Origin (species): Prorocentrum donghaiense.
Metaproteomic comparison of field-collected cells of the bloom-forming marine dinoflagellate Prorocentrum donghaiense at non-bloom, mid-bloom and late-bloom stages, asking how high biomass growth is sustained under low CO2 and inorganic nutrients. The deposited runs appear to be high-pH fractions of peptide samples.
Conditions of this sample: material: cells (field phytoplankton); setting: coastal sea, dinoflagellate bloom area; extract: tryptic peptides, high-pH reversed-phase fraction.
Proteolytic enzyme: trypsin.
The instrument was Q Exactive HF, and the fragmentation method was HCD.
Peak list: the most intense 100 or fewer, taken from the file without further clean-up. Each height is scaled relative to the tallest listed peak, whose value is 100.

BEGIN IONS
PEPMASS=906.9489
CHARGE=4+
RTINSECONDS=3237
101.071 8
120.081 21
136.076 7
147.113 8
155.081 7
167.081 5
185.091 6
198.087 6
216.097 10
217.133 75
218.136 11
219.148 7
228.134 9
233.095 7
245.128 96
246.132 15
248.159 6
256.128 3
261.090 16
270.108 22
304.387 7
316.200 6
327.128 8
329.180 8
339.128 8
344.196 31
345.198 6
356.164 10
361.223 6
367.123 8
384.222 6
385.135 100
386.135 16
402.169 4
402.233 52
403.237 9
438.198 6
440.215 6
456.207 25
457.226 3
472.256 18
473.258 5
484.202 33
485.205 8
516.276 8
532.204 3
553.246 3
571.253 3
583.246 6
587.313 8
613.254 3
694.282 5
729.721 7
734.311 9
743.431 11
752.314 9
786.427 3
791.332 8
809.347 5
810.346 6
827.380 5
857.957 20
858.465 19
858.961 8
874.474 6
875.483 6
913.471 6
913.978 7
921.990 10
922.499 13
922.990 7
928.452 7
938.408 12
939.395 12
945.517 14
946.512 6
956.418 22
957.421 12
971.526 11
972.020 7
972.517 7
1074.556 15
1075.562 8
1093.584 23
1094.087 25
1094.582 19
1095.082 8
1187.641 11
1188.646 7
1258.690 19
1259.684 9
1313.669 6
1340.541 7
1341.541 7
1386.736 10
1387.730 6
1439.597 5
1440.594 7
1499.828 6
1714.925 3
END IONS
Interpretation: none found